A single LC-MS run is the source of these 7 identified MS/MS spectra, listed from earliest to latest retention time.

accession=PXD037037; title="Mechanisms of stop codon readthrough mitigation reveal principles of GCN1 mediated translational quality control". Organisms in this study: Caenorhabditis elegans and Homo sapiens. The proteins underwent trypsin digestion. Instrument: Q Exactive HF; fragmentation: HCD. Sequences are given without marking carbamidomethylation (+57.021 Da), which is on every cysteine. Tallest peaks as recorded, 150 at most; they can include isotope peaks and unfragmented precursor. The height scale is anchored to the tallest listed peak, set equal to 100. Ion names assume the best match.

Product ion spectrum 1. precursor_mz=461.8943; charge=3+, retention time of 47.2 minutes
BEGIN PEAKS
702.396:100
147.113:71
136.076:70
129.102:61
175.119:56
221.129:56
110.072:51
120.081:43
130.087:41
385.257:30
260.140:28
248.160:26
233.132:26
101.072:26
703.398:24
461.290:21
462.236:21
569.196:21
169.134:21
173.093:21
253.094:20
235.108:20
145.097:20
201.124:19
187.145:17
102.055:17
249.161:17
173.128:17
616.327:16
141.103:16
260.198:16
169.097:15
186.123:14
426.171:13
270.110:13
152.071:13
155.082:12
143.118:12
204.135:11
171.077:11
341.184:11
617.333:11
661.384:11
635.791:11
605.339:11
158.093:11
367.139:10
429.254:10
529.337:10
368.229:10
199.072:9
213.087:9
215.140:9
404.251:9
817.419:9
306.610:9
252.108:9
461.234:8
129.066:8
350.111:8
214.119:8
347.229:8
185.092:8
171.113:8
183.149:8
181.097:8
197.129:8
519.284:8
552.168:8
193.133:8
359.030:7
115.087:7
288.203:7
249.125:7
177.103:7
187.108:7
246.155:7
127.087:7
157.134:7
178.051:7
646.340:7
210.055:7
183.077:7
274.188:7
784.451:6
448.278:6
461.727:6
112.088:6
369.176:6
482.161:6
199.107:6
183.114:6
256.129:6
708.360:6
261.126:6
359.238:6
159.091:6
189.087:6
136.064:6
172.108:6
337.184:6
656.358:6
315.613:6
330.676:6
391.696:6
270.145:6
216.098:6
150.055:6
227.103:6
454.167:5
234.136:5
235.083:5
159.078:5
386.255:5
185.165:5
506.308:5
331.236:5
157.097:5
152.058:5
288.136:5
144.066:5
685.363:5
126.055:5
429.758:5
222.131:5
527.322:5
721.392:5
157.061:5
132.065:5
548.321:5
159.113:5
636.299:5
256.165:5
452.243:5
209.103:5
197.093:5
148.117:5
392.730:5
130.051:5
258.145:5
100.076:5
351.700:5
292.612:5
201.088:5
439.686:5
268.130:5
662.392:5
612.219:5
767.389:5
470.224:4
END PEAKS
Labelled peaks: 175.119 is y1, 288.203 is y2, 385.257 is y3, 193.133 is y3++, 548.321 is y4, 605.339 is y5, 702.396 is y6, 351.700 is y6++, 817.419 is y7, 635.791 is y11++, 201.124 is b2, 158.093 is y1-NH3, 368.229 is y3-NH3, 685.363 is y6-NH3, 183.114 is b2-H2O, 173.128 is a2, 270.110 is int. DPG, 367.139 is int. DNH, 454.167 is int. SDNH, 482.161 is int. DNHD, 110.072 is imm H, 112.088 is imm R-NH3, 136.076 is imm Y, 703.398 is y6 isotope
Sequence: ISDNHDPGYPIR (confidence 99%)

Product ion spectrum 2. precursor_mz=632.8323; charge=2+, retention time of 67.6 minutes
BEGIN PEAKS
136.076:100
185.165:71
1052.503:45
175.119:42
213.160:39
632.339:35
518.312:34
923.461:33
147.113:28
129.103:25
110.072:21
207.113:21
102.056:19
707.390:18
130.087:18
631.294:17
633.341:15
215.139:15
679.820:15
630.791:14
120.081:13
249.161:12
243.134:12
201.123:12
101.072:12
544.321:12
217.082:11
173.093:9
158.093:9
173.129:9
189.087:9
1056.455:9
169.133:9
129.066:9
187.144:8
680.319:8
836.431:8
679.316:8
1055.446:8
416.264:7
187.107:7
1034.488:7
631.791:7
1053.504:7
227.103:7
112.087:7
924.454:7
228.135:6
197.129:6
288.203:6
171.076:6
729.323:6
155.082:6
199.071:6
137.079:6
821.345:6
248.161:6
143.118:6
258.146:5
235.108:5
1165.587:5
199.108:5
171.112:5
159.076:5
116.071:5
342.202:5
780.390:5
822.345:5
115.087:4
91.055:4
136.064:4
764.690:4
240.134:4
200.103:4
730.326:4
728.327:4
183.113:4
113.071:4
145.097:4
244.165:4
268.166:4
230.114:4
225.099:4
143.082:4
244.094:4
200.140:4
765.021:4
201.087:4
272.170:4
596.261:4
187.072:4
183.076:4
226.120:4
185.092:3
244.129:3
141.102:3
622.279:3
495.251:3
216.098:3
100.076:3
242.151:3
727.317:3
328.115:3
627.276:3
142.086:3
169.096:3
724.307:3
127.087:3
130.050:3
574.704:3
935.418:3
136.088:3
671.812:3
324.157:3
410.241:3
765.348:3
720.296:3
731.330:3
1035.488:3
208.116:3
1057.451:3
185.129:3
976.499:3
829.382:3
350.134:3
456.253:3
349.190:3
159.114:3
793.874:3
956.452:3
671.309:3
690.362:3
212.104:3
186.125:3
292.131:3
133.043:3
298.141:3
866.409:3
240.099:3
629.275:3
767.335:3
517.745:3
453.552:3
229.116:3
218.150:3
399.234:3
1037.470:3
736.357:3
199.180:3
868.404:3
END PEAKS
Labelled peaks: 175.119 is y1, 288.203 is y2, 416.264 is y3, 544.321 is y4, 707.390 is y5, 836.431 is y6, 923.461 is y7, 1052.503 is y8, 1165.587 is y9, 213.160 is b2, 342.202 is b3, 158.093 is y1-NH3, 399.234 is y3-NH3, 690.362 is y5-NH3, 1034.488 is y8-H2O, 517.745 is y8-H2O++, 185.165 is a2, 101.072 is imm Q, 102.056 is imm E, 112.087 is imm R-NH3, 136.076 is imm Y, 137.079 is imm Y isotope, 1035.488 is y8-H2O isotope, 1053.504 is y8 isotope
Sequence: VLESEYQQLR (confidence 99%)

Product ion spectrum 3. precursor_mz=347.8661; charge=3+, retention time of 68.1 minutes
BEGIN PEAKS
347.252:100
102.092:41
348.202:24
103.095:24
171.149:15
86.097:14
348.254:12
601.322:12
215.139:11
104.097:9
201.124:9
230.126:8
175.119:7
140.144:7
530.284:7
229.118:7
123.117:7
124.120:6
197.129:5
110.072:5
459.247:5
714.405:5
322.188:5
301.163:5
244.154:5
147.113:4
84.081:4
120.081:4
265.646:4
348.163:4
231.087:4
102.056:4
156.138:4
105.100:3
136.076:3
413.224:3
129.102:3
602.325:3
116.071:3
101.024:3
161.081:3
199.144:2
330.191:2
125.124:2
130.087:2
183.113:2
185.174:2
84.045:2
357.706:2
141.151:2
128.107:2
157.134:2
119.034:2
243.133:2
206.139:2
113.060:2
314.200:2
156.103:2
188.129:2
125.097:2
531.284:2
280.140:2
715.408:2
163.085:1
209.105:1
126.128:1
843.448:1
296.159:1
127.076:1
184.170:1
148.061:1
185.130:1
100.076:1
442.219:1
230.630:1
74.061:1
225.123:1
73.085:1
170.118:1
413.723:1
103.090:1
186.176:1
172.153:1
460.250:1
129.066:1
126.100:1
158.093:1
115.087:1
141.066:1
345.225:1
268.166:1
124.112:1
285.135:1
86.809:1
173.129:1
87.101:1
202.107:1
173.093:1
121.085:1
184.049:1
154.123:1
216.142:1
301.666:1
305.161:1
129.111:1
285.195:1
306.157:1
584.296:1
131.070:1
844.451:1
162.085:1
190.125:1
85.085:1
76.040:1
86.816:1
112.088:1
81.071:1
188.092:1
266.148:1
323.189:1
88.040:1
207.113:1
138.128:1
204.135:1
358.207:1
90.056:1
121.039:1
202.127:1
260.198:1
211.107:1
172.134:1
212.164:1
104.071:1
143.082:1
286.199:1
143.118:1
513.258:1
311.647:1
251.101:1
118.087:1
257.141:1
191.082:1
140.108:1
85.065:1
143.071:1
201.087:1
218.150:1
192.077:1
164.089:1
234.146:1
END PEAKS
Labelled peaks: 175.119 is y1, 322.188 is y2, 459.247 is y3, 230.126 is y3++, 530.284 is y4, 265.646 is y4++, 601.322 is y5, 301.163 is y5++, 714.405 is y6, 357.706 is y6++, 843.448 is y7, 199.144 is b2, 158.093 is y1-NH3, 305.161 is y2-NH3, 442.219 is y3-NH3, 513.258 is y4-NH3, 584.296 is y5-NH3, 413.224 is y7-H2O++, 171.149 is a2, 280.140 is int. AAH, 84.045 is imm E-H2O, 86.097 is imm L/I, 102.056 is imm E, 110.072 is imm H, 112.088 is imm R-NH3, 120.081 is imm F, 87.101 is imm L/I isotope, 121.085 is imm F isotope, 172.153 is a2 isotope, 230.630 is y3++ isotope, 266.148 is y4++ isotope, 301.666 is y5++ isotope, 323.189 is y2 isotope, 358.207 is y6++ isotope, 413.723 is y7-H2O++ isotope, 460.250 is y3 isotope, 531.284 is y4 isotope, 602.325 is y5 isotope, 715.408 is y6 isotope, 844.451 is y7 isotope
Sequence: VVELAAHFR (confidence 99%)

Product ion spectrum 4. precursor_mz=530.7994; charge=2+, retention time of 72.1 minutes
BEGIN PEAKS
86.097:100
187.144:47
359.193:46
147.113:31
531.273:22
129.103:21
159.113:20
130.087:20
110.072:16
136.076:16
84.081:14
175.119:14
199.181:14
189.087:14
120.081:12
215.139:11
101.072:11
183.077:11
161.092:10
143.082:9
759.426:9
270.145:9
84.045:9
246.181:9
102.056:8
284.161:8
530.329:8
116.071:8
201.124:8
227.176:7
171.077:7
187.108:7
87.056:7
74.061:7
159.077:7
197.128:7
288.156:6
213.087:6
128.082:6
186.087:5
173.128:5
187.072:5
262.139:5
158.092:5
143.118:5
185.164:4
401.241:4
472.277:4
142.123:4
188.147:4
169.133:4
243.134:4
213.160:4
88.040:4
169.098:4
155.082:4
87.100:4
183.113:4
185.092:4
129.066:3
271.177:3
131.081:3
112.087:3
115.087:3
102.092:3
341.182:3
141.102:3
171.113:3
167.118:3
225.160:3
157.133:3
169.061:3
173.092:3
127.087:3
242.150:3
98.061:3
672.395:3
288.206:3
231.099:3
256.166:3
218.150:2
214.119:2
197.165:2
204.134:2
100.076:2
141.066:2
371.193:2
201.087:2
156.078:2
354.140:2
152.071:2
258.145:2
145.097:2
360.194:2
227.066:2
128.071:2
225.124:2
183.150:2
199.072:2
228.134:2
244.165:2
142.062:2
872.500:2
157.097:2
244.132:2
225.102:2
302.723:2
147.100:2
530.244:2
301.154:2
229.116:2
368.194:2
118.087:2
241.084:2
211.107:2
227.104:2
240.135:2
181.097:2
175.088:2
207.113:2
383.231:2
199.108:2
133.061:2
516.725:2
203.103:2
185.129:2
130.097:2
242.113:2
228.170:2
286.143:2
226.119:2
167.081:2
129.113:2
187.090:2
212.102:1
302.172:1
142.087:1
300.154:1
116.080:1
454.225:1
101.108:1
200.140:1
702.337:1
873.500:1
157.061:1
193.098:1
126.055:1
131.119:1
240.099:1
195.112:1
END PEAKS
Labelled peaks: 147.113 is y1, 262.139 is y2, 359.193 is y3, 472.277 is y4, 672.395 is y6, 759.426 is y7, 189.087 is b2, 302.172 is b3, 129.103 is y1-H2O, 130.087 is y1-NH3, 244.132 is y2-H2O, 341.182 is y3-H2O, 171.077 is b2-H2O, 284.161 is b3-H2O, 371.193 is b4-H2O, 161.092 is a2, 270.145 is int. STV-H2O, 288.156 is int. STV, 401.241 is int. ISTV, 74.061 is imm T, 84.081 is imm K-NH3, 86.097 is imm L/I, 88.040 is imm D, 101.108 is imm K, 87.100 is imm L/I isotope, 360.194 is y3 isotope
Sequence: STISTVIPDK (confidence 99%)

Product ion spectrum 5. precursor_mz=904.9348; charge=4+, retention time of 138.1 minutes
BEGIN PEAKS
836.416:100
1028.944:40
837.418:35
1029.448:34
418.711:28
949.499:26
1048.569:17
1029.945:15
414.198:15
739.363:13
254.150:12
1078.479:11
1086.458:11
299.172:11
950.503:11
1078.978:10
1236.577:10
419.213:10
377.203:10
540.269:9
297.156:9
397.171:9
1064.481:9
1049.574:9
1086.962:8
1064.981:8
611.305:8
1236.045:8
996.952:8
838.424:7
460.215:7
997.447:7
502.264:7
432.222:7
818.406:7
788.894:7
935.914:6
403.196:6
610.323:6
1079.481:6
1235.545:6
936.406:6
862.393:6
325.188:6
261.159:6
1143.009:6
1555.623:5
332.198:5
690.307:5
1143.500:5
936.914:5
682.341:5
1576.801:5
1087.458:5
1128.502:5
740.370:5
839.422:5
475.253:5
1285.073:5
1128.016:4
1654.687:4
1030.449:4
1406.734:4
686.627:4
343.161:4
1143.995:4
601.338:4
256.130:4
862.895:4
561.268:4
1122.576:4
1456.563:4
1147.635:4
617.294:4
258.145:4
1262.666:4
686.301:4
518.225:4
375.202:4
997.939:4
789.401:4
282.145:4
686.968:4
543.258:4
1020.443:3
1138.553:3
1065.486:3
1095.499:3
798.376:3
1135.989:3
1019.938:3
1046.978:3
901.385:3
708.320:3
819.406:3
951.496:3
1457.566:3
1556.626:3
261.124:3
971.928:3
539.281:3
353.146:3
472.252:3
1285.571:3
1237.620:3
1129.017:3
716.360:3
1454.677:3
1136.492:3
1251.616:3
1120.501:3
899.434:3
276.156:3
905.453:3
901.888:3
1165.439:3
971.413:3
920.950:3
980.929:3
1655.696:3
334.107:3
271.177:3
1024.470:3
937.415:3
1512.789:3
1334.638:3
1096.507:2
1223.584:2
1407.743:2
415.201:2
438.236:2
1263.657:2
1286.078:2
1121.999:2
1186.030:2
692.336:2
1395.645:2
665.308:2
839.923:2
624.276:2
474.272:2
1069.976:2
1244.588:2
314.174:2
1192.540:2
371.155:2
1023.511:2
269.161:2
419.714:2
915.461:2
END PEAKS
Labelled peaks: 276.156 is y2, 377.203 is y3, 540.269 is y4, 611.305 is y5, 682.341 is y6, 739.363 is y7, 836.416 is y8, 418.711 is y8++, 949.499 is y9, 475.253 is y9++, 1048.569 is y10, 1147.635 is y11, 1262.666 is y12, 1128.016 is y22++, 299.172 is b3, 414.198 is b4, 915.461 is b9, 1235.545 is b24++, 1285.073 is b25++, 258.145 is y2-H2O, 665.308 is y6-NH3, 818.406 is y8-H2O, 282.145 is b3-NH3, 397.171 is b4-NH3, 798.376 is b8-H2O, 271.177 is a3, 256.130 is int. PSA, 297.156 is int. PGAA, 334.107 is int. M[+15.9949]AD, 343.161 is int. NLD, 371.155 is int. DPSA, 403.196 is int. PSAF, 502.264 is int. PSAFV, 561.268 is int. PGAAYT, 601.338 is int. PSAFVV, 415.201 is b4 isotope, 419.213 is y8++ isotope, 419.714 is y8++ 2nd isotope, 740.370 is y7 isotope, 819.406 is y8-H2O isotope, 837.418 is y8 isotope, 838.424 is y8 2nd isotope, 839.422 is y8 3rd isotope, 950.503 is y9 isotope, 1049.574 is y10 isotope, 1236.045 is b24++ isotope, 1285.571 is b25++ isotope, 1286.078 is b25++ 2nd isotope
Sequence: ANLDPSAFVVYQGHHGDAGAEM[+15.9949]ADVVLPGAAYTEK (confidence 90%)

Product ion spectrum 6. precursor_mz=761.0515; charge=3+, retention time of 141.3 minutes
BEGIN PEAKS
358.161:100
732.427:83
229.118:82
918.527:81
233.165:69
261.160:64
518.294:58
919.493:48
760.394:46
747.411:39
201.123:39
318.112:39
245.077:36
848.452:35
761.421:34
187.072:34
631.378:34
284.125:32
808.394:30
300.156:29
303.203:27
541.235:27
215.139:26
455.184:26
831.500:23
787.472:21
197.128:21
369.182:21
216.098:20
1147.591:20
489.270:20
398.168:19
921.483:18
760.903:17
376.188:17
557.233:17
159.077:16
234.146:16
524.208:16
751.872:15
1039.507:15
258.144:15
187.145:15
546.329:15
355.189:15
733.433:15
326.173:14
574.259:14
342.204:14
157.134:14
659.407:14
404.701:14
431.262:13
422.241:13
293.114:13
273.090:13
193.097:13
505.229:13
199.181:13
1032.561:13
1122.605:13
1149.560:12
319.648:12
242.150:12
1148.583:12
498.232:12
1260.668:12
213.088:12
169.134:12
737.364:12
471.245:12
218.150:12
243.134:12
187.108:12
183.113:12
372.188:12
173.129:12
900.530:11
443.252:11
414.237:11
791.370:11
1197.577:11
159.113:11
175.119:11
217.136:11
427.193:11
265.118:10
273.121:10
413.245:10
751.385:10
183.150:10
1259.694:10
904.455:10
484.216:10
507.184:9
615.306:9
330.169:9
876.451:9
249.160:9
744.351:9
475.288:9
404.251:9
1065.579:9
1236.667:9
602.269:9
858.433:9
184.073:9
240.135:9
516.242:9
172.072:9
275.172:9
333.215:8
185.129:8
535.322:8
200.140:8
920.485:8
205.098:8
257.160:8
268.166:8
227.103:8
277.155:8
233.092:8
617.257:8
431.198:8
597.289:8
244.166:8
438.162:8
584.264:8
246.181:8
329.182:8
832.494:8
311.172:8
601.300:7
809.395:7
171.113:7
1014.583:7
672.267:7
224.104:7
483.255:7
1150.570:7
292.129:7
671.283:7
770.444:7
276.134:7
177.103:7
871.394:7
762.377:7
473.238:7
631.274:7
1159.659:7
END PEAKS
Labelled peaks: 246.181 is y2, 303.203 is y3, 431.262 is y4, 518.294 is y5, 631.378 is y6, 732.427 is y7, 831.500 is y8, 918.527 is y9, 1236.667 is y12, 229.118 is b2, 358.161 is b3, 471.245 is b4, 414.237 is y4-NH3, 751.385 is y15-H2O++, 751.872 is y15-NH3++, 744.351 is b7-H2O, 201.123 is a2, 330.169 is a3, 443.252 is a4, 273.121 is int. SQG, 284.125 is int. PGE, 292.129 is int. FGS, 311.172 is int. LSQ-H2O, 329.182 is int. LSQ, 372.188 is int. SQGV, 398.168 is int. PGEN, 505.229 is int. DEIF, 733.433 is y7 isotope
Sequence: IDEIFGSPGENGFSVTLSQGVK (confidence 99%)

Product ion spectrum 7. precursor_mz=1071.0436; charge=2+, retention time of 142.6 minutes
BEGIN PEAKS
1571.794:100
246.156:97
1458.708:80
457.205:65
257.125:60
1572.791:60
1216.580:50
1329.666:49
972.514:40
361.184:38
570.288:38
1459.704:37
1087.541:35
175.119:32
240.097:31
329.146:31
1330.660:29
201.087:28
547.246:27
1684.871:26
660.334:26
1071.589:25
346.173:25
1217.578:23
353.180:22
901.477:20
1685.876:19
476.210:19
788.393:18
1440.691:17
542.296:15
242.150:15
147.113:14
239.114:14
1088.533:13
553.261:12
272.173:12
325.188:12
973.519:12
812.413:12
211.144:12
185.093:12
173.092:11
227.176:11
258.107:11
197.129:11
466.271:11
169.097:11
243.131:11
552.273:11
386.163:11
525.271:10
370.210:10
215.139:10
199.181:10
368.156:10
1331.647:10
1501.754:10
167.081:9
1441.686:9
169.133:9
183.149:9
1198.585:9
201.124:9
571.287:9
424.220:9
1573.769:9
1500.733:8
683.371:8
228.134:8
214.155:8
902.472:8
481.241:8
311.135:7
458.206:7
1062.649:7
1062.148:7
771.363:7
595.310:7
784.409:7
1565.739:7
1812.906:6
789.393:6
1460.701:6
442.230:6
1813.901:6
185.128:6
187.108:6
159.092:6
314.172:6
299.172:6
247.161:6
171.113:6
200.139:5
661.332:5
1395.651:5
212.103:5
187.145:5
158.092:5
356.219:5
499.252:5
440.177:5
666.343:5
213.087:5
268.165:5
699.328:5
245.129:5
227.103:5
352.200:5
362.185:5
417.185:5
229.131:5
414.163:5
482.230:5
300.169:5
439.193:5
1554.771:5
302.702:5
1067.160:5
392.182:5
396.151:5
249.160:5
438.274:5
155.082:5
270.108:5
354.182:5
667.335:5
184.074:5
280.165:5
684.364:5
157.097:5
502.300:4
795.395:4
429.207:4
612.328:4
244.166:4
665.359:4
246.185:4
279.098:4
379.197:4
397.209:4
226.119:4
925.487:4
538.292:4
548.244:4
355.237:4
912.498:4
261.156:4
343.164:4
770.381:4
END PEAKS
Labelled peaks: 175.119 is y1, 246.156 is y2, 361.184 is y3, 476.210 is y4, 547.246 is y5, 660.334 is y6, 788.393 is y7, 901.477 is y8, 972.514 is y9, 1087.541 is y10, 1216.580 is y11, 1329.666 is y12, 1458.708 is y13, 1571.794 is y14, 1684.871 is y15, 201.087 is b2, 329.146 is b3, 457.205 is b4, 570.288 is b5, 683.371 is b6, 812.413 is b7, 158.092 is y1-NH3, 229.131 is y2-NH3, 770.381 is y7-H2O, 771.363 is y7-NH3, 1440.691 is y13-H2O, 1554.771 is y14-NH3, 311.135 is b3-H2O, 439.193 is b4-H2O, 440.177 is b4-NH3, 552.273 is b5-H2O, 553.261 is b5-NH3, 665.359 is b6-H2O, 666.343 is b6-NH3, 795.395 is b7-NH3, 173.092 is a2, 429.207 is a4, 542.296 is a5, 185.128 is int. AL, 199.181 is int. II-CO, 214.155 is int. QI-CO, 227.176 is int. II, 240.097 is int. EQ-H2O, 242.150 is int. QI, 257.125 is int. QQ, 258.107 is int. EQ, 355.237 is int. QII, 356.219 is int. IIE, 370.210 is int. QQI, 499.252 is int. EQQI, 247.161 is y2 isotope, 362.185 is y3 isotope, 458.206 is b4 isotope, 548.244 is y5 isotope, 571.287 is b5 isotope, 661.332 is y6 isotope, 789.393 is y7 isotope, 973.519 is y9 isotope, 1217.578 is y11 isotope, 1330.660 is y12 isotope, 1441.686 is y13-H2O isotope, 1459.704 is y13 isotope, 1460.701 is y13 2nd isotope, 1572.791 is y14 isotope, 1685.876 is y15 isotope
Sequence: AEQQIIELEDALQLADDAR (confidence 99%)